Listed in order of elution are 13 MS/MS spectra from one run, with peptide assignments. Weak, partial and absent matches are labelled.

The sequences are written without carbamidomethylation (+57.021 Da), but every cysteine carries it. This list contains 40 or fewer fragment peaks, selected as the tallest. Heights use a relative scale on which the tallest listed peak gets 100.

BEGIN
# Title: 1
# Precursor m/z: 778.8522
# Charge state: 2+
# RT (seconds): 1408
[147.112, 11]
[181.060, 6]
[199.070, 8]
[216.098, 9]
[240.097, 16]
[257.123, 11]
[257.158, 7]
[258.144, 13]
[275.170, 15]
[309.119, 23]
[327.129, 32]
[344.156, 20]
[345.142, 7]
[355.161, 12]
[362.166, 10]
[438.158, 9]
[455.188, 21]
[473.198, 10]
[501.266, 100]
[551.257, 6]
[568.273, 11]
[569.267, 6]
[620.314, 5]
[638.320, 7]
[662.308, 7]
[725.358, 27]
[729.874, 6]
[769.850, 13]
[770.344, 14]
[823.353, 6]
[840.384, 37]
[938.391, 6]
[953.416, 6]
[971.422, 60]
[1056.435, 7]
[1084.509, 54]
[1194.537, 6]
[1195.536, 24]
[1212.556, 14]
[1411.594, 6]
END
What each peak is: 147.112 [y1], 199.070 [b2-H2O], 216.098 [int(SQ)], 257.123 [int(QQ)], 257.158 [y2-H2O], 258.144 [y2-NH3], 275.170 [y2], 327.129 [b3-H2O], 344.156 [int(SQQ)], 345.142 [b3], 355.161 [int(PEQ)], 455.188 [b4-H2O], 473.198 [b4], 501.266 [y4], 568.273 [b5-H2O], 620.314 [y5-H2O], 638.320 [y5], 662.308 [y11-NH3++], 725.358 [y6], 769.850 [parent-H2O++], 770.344 [parent-NH3++], 823.353 [y7-NH3], 840.384 [y7], 953.416 [y8-H2O], 971.422 [y8], 1056.435 [b9], 1084.509 [y9], 1194.537 [y10-H2O], 1195.536 [y10-NH3], 1212.556 [y10]
Peptide candidates:
1) ESQQLMDSHPEQK (firm)
Theoretical neutral mass: 1555.6937 Da | Precursor error: -2.5 ppm | Backbone bonds with an ion: 9 of 12 | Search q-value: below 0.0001

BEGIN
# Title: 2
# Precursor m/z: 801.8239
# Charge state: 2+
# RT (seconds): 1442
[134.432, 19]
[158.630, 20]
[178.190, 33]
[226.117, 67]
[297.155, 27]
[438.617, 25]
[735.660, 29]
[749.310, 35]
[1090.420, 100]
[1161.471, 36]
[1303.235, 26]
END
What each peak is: 226.117 [int(PQ)], 297.155 [int(PQA)], 749.310 [y7], 1090.420 [y10], 1161.471 [y11]
Peptide candidates:
1) [+42.0106]-SSPQAPEDGQGCGDR (tentative)

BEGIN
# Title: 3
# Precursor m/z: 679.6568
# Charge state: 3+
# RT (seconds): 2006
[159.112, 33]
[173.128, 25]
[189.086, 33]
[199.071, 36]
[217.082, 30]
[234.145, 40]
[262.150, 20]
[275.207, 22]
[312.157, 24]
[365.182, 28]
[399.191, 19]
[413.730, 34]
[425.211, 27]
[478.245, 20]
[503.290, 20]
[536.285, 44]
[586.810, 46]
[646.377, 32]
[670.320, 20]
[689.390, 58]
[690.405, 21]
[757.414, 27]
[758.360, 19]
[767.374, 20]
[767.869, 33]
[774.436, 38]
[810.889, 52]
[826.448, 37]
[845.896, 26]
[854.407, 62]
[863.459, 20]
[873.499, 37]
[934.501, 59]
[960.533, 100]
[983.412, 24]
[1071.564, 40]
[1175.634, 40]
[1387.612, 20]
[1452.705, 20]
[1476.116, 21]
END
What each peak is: 189.086 [a2], 199.071 [b2-H2O], 217.082 [b2], 275.207 [y2], 312.157 [b3-H2O], 399.191 [b4-H2O], 536.285 [y9-NH3++], 646.377 [y5], 757.414 [y6-NH3], 758.360 [y13-H2O++], 767.374 [y13++], 767.869 [y13++ iso1], 774.436 [y6], 810.889 [y14++], 845.896 [y15-NH3++], 854.407 [y15++], 873.499 [y7], 960.533 [y8], 1071.564 [y9-NH3], 1175.634 [y10]
Peptide candidates:
1) ESLSSEDNSQSVQEELKK (firm)
Theoretical neutral mass: 2035.9546 Da | Precursor error: -2.9 ppm | Backbone bonds with an ion: 10 of 17 | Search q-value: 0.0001

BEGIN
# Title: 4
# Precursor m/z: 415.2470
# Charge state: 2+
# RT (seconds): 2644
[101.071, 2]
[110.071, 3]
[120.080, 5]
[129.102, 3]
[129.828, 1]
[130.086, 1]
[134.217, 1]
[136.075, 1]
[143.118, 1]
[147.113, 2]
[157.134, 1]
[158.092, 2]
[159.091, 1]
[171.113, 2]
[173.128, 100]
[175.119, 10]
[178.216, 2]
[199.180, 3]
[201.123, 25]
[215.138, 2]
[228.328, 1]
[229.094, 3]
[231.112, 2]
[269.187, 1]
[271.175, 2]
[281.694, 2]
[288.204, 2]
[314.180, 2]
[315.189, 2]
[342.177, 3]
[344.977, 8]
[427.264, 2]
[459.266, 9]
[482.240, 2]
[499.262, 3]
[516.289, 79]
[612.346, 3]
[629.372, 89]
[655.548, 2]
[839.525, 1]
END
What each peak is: 143.118 [int(LG-CO)], 158.092 [y1-NH3], 171.113 [int(LG)], 173.128 [a2], 175.119 [y1], 201.123 [b2], 229.094 [int(GGN)], 271.175 [y2-NH3], 288.204 [y2], 315.189 [y6++], 342.177 [int(LGGN)], 459.266 [y4], 499.262 [y5-NH3], 516.289 [y5], 612.346 [y6-NH3], 629.372 [y6]
Peptide candidates:
1) SLLGGNIR (firm)
Theoretical neutral mass: 828.4818 Da | Precursor error: -2.8 ppm | Backbone bonds with an ion: 5 of 7 | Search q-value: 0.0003

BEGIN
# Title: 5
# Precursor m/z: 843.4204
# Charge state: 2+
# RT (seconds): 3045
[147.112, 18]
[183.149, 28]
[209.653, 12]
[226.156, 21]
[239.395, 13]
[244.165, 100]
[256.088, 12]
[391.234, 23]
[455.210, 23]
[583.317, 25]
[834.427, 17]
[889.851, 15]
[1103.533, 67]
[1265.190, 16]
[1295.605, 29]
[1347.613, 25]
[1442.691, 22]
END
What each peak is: 147.112 [y1], 226.156 [b2], 244.165 [y2], 391.234 [y3], 455.210 [int(PIED)], 583.317 [b5], 834.427 [parent-H2O++], 1103.533 [y10], 1295.605 [b12], 1347.613 [y12], 1442.691 [b13]
Peptide candidates:
1) KPIEDPANDTVDFPK (good)
Theoretical neutral mass: 1684.8308 Da | Precursor error: -2.7 ppm | Backbone bonds with an ion: 6 of 14 | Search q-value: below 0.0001

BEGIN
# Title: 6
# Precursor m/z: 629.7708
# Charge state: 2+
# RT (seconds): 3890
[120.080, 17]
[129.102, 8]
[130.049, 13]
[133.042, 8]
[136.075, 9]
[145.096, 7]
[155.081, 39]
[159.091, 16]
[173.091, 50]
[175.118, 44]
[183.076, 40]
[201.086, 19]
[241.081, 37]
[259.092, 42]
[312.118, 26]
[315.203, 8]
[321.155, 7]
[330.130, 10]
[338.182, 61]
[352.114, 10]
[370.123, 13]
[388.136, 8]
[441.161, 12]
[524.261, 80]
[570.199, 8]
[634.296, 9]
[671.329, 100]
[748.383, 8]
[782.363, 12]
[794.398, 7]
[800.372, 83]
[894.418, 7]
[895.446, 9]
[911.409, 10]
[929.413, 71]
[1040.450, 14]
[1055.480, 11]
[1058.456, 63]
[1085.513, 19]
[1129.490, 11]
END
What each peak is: 120.080 [F immonium], 136.075 [Y immonium], 159.091 [W immonium], 173.091 [a2], 175.118 [y1], 183.076 [b2-H2O], 201.086 [b2], 241.081 [int(EE-H2O)], 259.092 [int(EE)], 312.118 [b3-H2O], 321.155 [y2-NH3], 330.130 [b3], 338.182 [y2], 370.123 [int(EEE-H2O)], 388.136 [int(EEE)], 441.161 [b4-H2O], 524.261 [y3], 570.199 [b5-H2O], 671.329 [y4], 782.363 [y5-H2O], 800.372 [y5], 911.409 [y6-H2O], 929.413 [y6], 1040.450 [y7-H2O], 1058.456 [y7], 1129.490 [y8]
Peptide candidates:
1) EAEEEFWYR (firm)
Theoretical neutral mass: 1257.5302 Da | Precursor error: -2.5 ppm | Backbone bonds with an ion: 8 of 8 | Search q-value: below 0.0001

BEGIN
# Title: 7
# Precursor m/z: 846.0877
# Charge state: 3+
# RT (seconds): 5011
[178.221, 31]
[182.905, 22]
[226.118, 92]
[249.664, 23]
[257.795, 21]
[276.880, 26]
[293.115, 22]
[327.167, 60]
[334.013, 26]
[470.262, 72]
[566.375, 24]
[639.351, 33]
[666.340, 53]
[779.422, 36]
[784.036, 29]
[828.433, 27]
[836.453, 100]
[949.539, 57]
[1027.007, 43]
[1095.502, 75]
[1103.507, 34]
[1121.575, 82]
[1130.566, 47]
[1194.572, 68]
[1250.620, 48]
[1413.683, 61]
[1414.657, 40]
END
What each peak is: 327.167 [int(PQT)], 666.340 [y6], 779.422 [y7], 836.453 [y8], 949.539 [y9], 1121.575 [y11], 1250.620 [y12], 1413.683 [y13]
Peptide candidates:
1) ASPQTPGKENIYEGDLGLGGYELK (good)
Theoretical neutral mass: 2535.2493 Da | Precursor error: -3.2 ppm | Backbone bonds with an ion: 7 of 23 | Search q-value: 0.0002

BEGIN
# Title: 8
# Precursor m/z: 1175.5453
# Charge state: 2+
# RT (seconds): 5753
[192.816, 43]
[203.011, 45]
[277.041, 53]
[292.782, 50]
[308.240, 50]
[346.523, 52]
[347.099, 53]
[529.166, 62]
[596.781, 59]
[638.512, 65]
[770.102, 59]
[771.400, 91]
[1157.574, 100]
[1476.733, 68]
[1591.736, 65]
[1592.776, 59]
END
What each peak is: 347.099 [b3], 529.166 [b5-H2O], 771.400 [y7], 1476.733 [y14], 1591.736 [y15]
Peptide candidates:
1) EGCEAIVDTGTSLM[+15.9949]VGPVDEVR (tentative)

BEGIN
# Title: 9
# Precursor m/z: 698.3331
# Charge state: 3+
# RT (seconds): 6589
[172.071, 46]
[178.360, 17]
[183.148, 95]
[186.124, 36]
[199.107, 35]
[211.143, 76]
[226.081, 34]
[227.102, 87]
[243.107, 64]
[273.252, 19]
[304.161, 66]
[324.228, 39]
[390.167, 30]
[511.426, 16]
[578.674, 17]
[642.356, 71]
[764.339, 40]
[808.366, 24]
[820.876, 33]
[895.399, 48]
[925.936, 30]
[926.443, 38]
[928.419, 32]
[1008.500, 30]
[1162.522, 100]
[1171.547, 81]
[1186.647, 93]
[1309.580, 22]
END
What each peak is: 172.071 [b2], 226.081 [b3-NH3], 243.107 [b3], 304.161 [y2], 324.228 [int(PII)], 764.339 [y12++], 820.876 [y13++], 925.936 [y15++], 926.443 [y15++ iso1], 928.419 [y7], 1162.522 [y9], 1309.580 [y10]
Peptide candidates:
1) NGAPIIMSFPHFYQADER (good)
Theoretical neutral mass: 2091.9836 Da | Precursor error: -2.9 ppm | Backbone bonds with an ion: 8 of 17 | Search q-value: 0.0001

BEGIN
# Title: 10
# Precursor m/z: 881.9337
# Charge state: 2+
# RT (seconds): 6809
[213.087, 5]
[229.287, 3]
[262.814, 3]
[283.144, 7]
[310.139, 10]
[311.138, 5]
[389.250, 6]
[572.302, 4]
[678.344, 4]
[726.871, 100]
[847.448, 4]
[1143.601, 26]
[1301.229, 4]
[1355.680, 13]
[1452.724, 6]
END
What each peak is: 213.087 [int(PD)], 283.144 [a2], 310.139 [int(PPD)], 311.138 [b2], 389.250 [y3], 572.302 [y10++], 678.344 [y12++], 726.871 [y13++], 847.448 [y7], 1143.601 [y10], 1355.680 [y12], 1452.724 [y13]
Peptide candidates:
1) FYPPDPAQLTEDITR (good)
Theoretical neutral mass: 1761.8574 Da | Precursor error: -2.6 ppm | Backbone bonds with an ion: 5 of 14 | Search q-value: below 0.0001

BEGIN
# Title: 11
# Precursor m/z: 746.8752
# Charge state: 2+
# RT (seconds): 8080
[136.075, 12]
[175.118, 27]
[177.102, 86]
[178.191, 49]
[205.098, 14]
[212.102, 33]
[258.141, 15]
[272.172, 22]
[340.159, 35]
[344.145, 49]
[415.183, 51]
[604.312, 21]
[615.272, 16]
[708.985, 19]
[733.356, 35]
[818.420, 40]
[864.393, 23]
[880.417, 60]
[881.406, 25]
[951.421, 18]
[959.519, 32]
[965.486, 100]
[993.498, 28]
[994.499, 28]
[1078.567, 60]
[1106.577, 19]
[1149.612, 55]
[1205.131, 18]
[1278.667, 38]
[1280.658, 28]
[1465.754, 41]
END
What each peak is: 175.118 [y1], 344.145 [b3], 415.183 [b4], 818.420 [y6], 965.486 [y7], 1078.567 [y8], 1149.612 [y9]
Peptide candidates:
1) DDLALFCLQELR (good)
Theoretical neutral mass: 1491.7392 Da | Precursor error: -2.2 ppm | Backbone bonds with an ion: 5 of 11 | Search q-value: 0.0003

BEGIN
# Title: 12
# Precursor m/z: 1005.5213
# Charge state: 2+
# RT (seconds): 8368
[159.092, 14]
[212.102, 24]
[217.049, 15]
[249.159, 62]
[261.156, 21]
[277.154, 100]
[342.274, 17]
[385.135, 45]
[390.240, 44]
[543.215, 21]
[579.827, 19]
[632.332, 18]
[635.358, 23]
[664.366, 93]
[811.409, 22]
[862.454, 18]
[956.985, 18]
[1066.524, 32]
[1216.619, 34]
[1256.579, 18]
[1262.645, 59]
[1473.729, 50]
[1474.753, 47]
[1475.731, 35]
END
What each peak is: 212.102 [int(PN)], 249.159 [a2], 277.154 [b2], 390.240 [b3], 664.366 [y6], 1066.524 [y9], 1262.645 [y11], 1473.729 [y13]
Peptide candidates:
1) YLIFPNPVCLEPGISYK (good)
Theoretical neutral mass: 2009.0332 Da | Precursor error: -2.6 ppm | Backbone bonds with an ion: 6 of 16 | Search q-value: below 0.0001

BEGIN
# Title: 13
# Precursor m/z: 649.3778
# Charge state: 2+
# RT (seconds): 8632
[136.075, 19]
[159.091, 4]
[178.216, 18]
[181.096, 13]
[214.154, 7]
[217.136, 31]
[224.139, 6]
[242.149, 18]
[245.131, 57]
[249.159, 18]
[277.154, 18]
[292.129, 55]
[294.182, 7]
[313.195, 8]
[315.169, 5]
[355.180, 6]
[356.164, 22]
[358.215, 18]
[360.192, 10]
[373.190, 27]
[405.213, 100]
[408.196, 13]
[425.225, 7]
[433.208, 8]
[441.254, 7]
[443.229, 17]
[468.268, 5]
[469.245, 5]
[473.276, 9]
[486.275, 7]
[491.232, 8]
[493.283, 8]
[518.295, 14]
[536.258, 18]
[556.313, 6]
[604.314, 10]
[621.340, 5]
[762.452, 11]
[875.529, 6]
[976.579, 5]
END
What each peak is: 136.075 [Y immonium], 249.159 [a2], 277.154 [b2], 405.213 [b3], 486.275 [b9-NH3++], 518.295 [b4], 762.452 [y7-H2O], 875.529 [y8-H2O]
Peptide candidates:
1) IYQLLAKASYK (fair)

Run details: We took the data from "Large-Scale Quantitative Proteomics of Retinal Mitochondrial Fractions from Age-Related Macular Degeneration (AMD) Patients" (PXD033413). This one is from Homo sapiens. Sample details: material: retinal pigment epithelium, organelle-enriched fraction; clinical group: no AMD (Minnesota Grading System stage 1). Peptides were generated by digestion with trypsin. The mass spectrometer used for acquisition was Orbitrap Fusion Lumos.